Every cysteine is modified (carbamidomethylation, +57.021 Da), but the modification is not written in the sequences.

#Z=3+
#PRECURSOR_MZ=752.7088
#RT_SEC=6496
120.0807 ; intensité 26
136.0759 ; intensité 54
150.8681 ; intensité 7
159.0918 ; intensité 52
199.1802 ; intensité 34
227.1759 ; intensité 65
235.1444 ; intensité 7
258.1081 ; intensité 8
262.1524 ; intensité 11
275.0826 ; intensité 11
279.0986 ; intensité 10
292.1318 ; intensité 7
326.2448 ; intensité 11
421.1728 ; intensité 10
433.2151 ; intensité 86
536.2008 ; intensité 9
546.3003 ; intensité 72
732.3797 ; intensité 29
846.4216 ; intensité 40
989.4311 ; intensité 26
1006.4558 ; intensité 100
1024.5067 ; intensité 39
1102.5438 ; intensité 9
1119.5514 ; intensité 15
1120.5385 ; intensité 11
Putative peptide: LLVYAGEYDLICNWLGNSR
Confidence in the match: confident
Modified residues: only the fixed ones | Molecular formula: C102H154N26O30S | Matched intensity: 91% | Bonds covered: 10 of 18 | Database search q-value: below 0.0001 | Neutral mass: 2255.105 Da
Explained peaks: 1006.46 (y8), 433.22 (y4), 546.30 (y5), 227.18 (b2), 136.08 (imm Y), 159.09 (imm W), 846.42 (y7), 1024.51 (b9), 199.18 (a2), 732.38 (y6), 989.43 (y8-NH3), 1119.55 (y9), 262.15 (y2), 275.08 (int CN), 326.24 (b3), 279.10 (int YD), 421.17 (int YAGE), 258.11 (int AGE), 292.13 (int YAG)

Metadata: Sample from Solanum lycopersicum. Sample conditions: strain: Micro-Tom; material: stamens from 10 mm floral buds. Digestion of the proteins employed trypsin. Instrument | Q Exactive.